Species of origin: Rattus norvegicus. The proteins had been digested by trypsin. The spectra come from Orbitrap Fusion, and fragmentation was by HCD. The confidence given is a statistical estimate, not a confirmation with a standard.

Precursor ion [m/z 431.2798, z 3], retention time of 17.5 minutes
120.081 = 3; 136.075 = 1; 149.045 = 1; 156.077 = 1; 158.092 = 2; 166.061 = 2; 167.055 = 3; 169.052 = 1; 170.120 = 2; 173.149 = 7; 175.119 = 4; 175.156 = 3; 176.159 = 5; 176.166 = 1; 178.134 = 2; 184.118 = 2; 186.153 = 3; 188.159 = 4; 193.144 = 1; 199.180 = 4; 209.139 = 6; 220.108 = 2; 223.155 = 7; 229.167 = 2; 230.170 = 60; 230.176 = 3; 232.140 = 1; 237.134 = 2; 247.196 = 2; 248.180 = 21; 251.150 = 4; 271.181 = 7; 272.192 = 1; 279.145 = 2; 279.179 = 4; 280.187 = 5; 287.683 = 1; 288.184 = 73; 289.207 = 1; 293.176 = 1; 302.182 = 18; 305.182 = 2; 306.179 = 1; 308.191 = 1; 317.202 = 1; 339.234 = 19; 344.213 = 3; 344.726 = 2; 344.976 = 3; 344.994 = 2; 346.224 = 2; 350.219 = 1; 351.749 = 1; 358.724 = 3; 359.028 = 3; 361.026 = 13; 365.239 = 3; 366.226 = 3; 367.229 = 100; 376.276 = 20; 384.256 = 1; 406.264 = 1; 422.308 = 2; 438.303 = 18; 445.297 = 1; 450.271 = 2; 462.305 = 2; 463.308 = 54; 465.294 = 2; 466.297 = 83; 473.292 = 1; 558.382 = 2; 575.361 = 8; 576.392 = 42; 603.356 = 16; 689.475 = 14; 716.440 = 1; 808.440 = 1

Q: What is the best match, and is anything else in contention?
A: [TMT6plex]-HVHLLSK[TMT6plex]
Match confidence: 99%

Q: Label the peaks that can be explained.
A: 184.118 b1(2+), 209.139 internal VH-CO, 223.155 y2-H2O(2+), 230.170 intact tag, 237.134 internal VH, 251.150 internal HL, 280.187 y3-NH3(2+), 293.176 b3-H2O(2+), 302.182 b3(2+), 339.234 a1, 350.219 internal VHL, 358.724 b4(2+), 367.229 b1, 376.276 y1, 406.264 b5-H2O(2+), 438.303 a2, 445.297 y2-H2O, 463.308 y2, 466.297 b2, 558.382 y3-H2O, 575.361 a3, 576.392 y3, 603.356 b3, 689.475 y4, 716.440 b4